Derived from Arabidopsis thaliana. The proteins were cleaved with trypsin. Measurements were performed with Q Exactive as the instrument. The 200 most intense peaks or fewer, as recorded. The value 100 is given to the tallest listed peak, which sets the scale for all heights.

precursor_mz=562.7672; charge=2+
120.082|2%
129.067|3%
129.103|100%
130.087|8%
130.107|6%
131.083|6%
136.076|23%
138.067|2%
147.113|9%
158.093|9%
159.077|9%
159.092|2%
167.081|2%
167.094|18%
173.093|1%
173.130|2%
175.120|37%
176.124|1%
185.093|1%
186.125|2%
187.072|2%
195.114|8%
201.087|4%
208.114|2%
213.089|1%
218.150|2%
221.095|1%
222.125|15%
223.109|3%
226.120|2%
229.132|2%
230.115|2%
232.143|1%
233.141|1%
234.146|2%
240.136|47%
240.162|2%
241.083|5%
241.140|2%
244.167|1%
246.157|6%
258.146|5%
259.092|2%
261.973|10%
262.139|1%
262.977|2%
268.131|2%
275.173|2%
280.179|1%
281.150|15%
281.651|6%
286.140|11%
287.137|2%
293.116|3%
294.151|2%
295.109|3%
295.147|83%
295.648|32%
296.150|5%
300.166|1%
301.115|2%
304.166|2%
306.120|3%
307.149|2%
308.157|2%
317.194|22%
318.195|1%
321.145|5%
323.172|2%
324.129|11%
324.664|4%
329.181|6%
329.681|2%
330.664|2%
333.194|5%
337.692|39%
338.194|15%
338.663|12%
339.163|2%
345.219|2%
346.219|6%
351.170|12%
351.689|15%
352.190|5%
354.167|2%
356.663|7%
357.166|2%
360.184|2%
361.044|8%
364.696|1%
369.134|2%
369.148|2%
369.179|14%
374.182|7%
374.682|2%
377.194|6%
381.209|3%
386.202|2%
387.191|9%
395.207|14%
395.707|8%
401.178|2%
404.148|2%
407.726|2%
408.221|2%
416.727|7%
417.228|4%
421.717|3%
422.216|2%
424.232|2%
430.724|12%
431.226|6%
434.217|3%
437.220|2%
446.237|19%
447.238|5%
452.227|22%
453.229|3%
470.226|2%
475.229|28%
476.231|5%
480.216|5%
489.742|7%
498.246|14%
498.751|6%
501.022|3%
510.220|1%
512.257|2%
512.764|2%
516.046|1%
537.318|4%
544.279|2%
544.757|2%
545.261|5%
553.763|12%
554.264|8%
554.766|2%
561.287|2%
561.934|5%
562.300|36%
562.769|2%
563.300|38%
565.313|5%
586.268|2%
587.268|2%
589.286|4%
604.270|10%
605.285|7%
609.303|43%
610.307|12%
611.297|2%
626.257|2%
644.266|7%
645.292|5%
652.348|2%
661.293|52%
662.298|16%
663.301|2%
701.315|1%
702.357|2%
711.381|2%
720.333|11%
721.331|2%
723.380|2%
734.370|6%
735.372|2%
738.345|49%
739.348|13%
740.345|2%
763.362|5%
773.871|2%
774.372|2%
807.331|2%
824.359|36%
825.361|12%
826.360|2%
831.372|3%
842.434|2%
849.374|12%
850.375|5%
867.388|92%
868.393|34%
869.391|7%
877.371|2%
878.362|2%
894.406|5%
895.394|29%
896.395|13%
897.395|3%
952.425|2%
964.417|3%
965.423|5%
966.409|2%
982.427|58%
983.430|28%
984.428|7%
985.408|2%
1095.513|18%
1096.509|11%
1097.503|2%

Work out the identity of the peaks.
175.12 = y1 +R, 246.16 = y2 +A, 317.19 = y3 +A, 446.24 = y4 +E, 609.30 = y5 +Y, 738.35 = y6 +E, 867.39 = y7 +E, 498.25 = y8++ +K, 258.15 = b2 +EK, 387.19 = b3 +E, 158.09 = y1-NH3, 229.13 = y2-NH3, 300.17 = y3-NH3, 720.33 = y6-H2O, 849.37 = y7-H2O, 240.14 = b2-H2O, 369.18 = b3-H2O, 553.76 = parent-H2O++, 562.77 = parent++, 136.08 = Imm-Y, 176.12 = y1 M+1, 241.14 = b2-H2O M+1, 318.20 = y3 M+1, 447.24 = y4 M+1, 498.75 = y8++ M+1, 554.26 = parent-H2O++ M+1, 554.77 = parent-H2O++ M+2, 610.31 = y5 M+1, 721.33 = y6-H2O M+1, 739.35 = y6 M+1, 740.35 = y6 M+2, 850.38 = y7-H2O M+1, 868.39 = y7 M+1, 869.39 = y7 M+2

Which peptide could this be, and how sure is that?
EKEEYEAAR, 0.99

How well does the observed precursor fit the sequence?
That is an error of +4.7 ppm, since the calculated m/z is 562.7646.

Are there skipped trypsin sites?
missed=1; after K2.

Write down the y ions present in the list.
y1, y2, y3, y4, y5, y6, y7 and y8.